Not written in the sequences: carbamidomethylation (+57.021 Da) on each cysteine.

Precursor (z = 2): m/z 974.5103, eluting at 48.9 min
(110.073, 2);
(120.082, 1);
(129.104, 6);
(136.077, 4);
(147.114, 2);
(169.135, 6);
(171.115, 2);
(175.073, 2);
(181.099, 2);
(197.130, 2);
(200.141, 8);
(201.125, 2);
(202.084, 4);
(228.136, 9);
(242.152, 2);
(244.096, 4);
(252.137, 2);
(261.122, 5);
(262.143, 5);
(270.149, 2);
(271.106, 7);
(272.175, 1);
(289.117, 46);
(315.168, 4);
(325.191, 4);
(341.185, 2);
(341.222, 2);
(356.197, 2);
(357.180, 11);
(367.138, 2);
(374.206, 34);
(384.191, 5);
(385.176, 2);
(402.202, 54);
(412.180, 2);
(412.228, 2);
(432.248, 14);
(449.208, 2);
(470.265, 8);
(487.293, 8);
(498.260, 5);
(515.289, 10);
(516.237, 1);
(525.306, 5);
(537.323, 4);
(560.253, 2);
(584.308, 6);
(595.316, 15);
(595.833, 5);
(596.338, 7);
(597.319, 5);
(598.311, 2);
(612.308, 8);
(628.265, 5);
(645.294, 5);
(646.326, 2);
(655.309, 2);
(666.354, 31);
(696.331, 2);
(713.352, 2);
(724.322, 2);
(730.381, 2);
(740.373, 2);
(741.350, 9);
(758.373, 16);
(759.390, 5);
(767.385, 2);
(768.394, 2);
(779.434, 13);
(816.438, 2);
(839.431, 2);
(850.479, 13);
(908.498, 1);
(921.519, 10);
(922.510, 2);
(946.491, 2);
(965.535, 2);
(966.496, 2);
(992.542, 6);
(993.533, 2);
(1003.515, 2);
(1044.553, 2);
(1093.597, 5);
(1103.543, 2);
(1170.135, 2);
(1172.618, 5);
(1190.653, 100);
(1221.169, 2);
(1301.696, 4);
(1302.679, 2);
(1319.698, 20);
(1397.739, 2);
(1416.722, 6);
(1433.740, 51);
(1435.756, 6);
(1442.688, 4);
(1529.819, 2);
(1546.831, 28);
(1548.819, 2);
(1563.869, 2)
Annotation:
  147.114 y1 +K
  262.143 y2 +D
  432.248 y4 +GL
  595.316 y5 +Y
  666.354 y6 +A
  779.434 y7 +I
  850.479 y8 +A
  921.519 y9 +A
  992.542 y10 +A
  1093.597 y11 +T
  1190.653 y12 +P
  595.833 y12^2+
  1319.698 y13 +E
  1433.740 y14 +N
  1546.831 y15 +I
  129.104 y1-H2O
  1301.696 y13-H2O
  1302.679 y13-NH3
  1416.722 y14-NH3
  1529.819 y15-NH3
  740.373 b6-H2O
  965.535 parent-H2O^2+
  171.115 int GL
  200.141 int IN-CO
  228.136 int IN
  244.096 int NE
  252.137 int PTA-H2O
  270.149 int PTA
  315.168 int TAAA
  341.185 int PTAA
  341.222 int IIN
  357.180 int INE
  449.208 int YGLD
  470.265 int IINE
  525.306 int PTAAAI
  136.077 Y immonium
Best candidate: MR[+0.9840]IINEPTAAAIAYGLDK
Conf.: probable, 90%
Modified residues: citrullination on R2; Bonds covered: 14 of 17; Protein match: Endoplasmic reticulum chaperone BiP (HSPA5, P11021); Protein positions: 196-213; Organism: Homo sapiens; Neutral mass: 1947.006 Da

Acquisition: Sampled organism(s): Homo sapiens. The technique used to fragment the peptides was HCD.